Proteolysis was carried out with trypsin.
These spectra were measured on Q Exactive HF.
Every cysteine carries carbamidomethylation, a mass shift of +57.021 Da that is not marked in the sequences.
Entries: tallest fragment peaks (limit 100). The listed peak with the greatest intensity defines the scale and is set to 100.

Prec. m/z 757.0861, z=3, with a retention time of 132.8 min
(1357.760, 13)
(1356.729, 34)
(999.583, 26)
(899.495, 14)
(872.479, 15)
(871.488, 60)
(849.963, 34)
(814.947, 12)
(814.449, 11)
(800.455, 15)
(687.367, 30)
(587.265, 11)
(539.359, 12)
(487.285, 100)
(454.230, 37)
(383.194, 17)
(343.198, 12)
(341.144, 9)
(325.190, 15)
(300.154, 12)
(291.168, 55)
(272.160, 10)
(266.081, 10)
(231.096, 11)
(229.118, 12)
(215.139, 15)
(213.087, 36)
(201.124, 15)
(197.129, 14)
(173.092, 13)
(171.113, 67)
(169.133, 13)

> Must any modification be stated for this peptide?
Yes, the peptide is modified: deamidation on Q18.

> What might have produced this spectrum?
GIETAVATAVDELKAIAQ(+0.98)PVSGK
Chance of being right: 98%
Also possible: none

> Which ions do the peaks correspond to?
487.285 y(5), 171.113 b(2), 871.488 y(9), 291.168 y(3), 454.230 b(5)-H2O, 213.087 ET-H2O internal, 1356.729 y(13), 849.963 y(17)^2+, 687.367 y(7), 999.583 y(10), 383.194 b(4)-H2O, 800.455 y(8), 899.495 y(18)^2+, 197.129 PV internal, 173.092 TA internal, 169.133 PV-CO internal, 814.947 y(16)^2+ iso1, 300.154 b(3), 343.198 TAVA internal, 814.449 y(16)^2+, 231.096 ET internal, 272.160 a(3)